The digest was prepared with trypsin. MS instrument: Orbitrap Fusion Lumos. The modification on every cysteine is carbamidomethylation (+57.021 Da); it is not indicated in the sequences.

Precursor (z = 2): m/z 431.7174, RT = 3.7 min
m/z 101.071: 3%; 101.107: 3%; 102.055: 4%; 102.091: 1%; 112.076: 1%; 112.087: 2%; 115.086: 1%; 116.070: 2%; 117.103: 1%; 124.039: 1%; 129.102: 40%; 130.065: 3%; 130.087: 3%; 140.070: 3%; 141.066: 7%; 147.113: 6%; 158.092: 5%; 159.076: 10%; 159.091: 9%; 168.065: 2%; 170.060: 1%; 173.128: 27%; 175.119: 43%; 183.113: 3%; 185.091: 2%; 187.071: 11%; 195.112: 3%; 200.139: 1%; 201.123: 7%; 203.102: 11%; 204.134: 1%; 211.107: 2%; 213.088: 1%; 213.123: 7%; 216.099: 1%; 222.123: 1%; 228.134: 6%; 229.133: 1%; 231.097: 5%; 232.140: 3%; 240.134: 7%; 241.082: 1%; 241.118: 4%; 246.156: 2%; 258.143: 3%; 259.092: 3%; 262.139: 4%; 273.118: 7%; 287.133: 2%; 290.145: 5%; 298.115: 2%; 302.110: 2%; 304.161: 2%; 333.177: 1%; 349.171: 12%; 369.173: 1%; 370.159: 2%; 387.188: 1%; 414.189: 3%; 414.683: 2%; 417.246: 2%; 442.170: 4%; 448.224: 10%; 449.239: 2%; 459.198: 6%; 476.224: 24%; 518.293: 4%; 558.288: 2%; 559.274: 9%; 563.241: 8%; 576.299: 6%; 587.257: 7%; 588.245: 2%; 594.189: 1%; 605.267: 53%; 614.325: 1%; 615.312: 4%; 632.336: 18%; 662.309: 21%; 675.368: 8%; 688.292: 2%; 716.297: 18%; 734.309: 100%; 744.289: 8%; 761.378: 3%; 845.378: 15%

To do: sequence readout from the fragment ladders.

At charge 2+, a precursor m/z of 431.7174 gives a neutral mass of 861.420 Da.

y ions read from the C-terminal end; the starting point is water plus a proton (19.018):
y1 175.119: +156.101 = R
y2 304.161: +129.042 = E
y3 417.246: +113.085 = L/I
y4 518.293: +101.047 = T
y5 632.336: +114.043 = N
y6 761.378: +129.042 = E
Step from the final y ion to the whole peptide (MH+): 101.05 = T

Stepping through the b ions from the N-terminus, beginning from a proton (1.007):
b2 231.097: +230.090 = a mass that would fit E + T, or M + V
b ion 559.274: +328.177 = a gap that this step does not resolve
Difference between MH+ less water and the last b ion: 285.14 = a mass that would fit E + R, or V + W

Matched to TENTLER, 861.419 Da calc. The masses do not tell L from I, so that choice is not read from the ladders.

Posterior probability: 99%
Labelled peaks: y1 at 175.119; y2 at 304.161; y3 at 417.246; y4 at 518.293; y5 at 632.336; y6 at 761.378; b2 at 231.097; b5 at 559.274; y1-NH3 at 158.092; y2-NH3 at 287.133; y5-H2O at 614.325; y5-NH3 at 615.312; b2-H2O at 213.088; a2 at 203.102; imm. E at 102.055; imm. R-NH3 at 112.087